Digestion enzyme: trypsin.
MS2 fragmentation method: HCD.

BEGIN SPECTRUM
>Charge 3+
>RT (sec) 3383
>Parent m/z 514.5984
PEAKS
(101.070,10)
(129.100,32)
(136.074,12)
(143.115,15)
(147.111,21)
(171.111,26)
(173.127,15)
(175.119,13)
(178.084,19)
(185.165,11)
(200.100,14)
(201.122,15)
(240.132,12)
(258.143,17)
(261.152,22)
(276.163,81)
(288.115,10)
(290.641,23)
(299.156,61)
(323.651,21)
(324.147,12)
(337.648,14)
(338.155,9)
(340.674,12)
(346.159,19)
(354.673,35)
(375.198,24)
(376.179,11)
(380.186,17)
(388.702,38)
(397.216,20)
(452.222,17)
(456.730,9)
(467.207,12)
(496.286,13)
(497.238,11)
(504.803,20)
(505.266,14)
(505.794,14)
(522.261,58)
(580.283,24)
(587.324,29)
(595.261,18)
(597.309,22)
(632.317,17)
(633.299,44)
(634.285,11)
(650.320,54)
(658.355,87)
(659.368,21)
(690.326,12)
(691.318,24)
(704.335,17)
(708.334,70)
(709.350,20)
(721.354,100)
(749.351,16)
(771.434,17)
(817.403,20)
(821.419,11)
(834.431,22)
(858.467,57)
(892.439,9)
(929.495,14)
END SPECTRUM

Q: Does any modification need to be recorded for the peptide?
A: No, none to report.

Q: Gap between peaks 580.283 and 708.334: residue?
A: The difference is 128.051, which corresponds to glutamine (Q), residue mass 128.059.

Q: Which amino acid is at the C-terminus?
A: Lysine (K)

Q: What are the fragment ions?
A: 147.111 (y1), 261.152 (y2), 375.198 (y3), 522.261 (y4), 650.320 (y5), 721.354 (y6), 834.431 (y7), 201.122 (b2), 452.222 (b4), 580.283 (b5), 290.641 (b5(2+)), 708.334 (b6), 354.673 (b6(2+)), 821.419 (b7), 892.439 (b8), 129.100 (y1-H2O), 633.299 (y5-NH3), 704.335 (y6-NH3), 817.403 (y7-NH3), 690.326 (b6-H2O), 691.318 (b6-NH3), 346.159 (b6-NH3(2+)), 632.317 (b11-H2O(2+)), 173.127 (a2), 200.100 (internal-AQ), 101.070 (immonium Q)

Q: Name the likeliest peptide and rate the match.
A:
1) LSHNQQLAQFNNK - confident, 99%

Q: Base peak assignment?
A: The peak at m/z 721.354 is the ion y6, which here means the last 6 residues (AQFNNK), charge 1+.

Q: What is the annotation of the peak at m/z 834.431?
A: Peak m/z 834.431 -> y7: the last 7 residues (LAQFNNK), charge 1+.

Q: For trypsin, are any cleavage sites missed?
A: None.

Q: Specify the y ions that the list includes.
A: y1, y2, y3, y4, y5, y6 and y7.